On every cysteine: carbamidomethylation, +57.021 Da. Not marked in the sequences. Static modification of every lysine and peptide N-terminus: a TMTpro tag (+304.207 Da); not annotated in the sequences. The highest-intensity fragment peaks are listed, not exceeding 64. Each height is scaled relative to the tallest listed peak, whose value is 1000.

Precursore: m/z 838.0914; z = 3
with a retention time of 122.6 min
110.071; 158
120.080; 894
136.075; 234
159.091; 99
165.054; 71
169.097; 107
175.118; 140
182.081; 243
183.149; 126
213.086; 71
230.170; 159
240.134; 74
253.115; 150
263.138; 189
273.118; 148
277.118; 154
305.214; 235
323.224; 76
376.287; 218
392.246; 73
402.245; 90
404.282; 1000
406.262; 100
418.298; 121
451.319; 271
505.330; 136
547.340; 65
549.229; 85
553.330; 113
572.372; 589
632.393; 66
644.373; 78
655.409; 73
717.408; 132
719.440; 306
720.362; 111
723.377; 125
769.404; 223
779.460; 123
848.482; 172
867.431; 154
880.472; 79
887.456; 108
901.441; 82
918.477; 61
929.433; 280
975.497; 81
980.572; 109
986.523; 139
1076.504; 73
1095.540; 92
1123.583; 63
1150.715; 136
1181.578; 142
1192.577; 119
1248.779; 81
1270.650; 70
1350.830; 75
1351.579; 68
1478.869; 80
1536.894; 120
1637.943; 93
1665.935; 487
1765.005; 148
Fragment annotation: 120.080 = Imm-F; 305.214 = whole tag; 110.071 = Imm-H; 867.431 = b(5)+; 175.118 = y(1)+; 986.523 = y(9)+; 720.362 = b(4)+; 887.456 = y(8)+; 159.091 = Imm-W; 1095.540 = b(7)+; 402.245 = y(4)+; 644.373 = y(6)+; 1270.650 = y(11)+; 1123.583 = y(10)+
Interpretation: GWDGFVEFFHVQDLEGGIR
Est. probability: 0.99
Calculated monoisotopic mass: 2511.2507 Da
Precursor mass error: +0.6 ppm
Share of listed intensity explained: 23%
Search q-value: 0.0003
Protein match: Induced myeloid leukemia cell differentiation protein Mcl-1 homolog (Mcl1, P97287)
Neutral mass: 2511.252 Da
Order not shown by the fragments: G1-G4, V6-E7, Q12-D13, L14-E15, G16-I18
Apparently also in the isolation window: SIPDYWDPAALPDLGFK, charge 3, m/z 838.46; its peaks: 451.319 = y(1)+; 505.330 = b(2)+; 655.409 = y(3)+; 717.408 = b(4)+; 880.472 = b(5)+; 980.572 = y(6)+; 1181.578 = b(7)+

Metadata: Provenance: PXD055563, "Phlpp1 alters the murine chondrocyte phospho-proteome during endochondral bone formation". Sampled organism(s): Mus musculus. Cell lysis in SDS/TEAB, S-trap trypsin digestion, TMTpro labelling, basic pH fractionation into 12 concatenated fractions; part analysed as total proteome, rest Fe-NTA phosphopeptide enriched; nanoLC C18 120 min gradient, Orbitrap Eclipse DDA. Sample details: material: chondrocytes; extract: total protein (unenriched); fraction: 09. Cleavage enzyme: trypsin.